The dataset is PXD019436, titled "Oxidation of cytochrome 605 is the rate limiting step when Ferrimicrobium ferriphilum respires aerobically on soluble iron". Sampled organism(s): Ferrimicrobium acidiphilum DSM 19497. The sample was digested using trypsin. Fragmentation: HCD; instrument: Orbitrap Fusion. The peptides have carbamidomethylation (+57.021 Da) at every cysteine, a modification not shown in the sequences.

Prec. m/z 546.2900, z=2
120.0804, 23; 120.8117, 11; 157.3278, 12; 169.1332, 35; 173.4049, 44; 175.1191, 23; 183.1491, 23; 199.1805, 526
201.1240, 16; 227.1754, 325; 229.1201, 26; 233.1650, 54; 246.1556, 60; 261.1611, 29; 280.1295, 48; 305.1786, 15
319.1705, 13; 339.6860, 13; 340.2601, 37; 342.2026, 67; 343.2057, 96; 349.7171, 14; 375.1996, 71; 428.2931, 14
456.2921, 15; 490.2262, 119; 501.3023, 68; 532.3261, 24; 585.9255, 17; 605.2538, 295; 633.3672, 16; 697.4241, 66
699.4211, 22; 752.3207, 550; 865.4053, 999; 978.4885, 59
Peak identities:
y1 +R: 175.1191
y2 +A: 246.1556
y3 +E: 375.1996
y4 +D: 490.2262
y5 +D: 605.2538
y6 +F: 752.3207
y7 +L: 865.4053
y8 +I: 978.4885
b2 +LI: 227.1754
b3 +L: 340.2601
a2: 199.1805
internal LF-CO: 233.1650
internal LF: 261.1611
imm(F): 120.0804
Candidate: LILFDDEAR (0.99)
Chemical formula: C49H78N12O16 | Precursor mass error: -0.4 ppm | Intensity explained: 82% | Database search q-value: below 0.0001 | From protein: Chaperonin GroEL (groL2, A0A0D8FWT3) | Protein positions: 4-12 | Organism: Ferrimicrobium acidiphilum | Observed mass: 1090.565 Da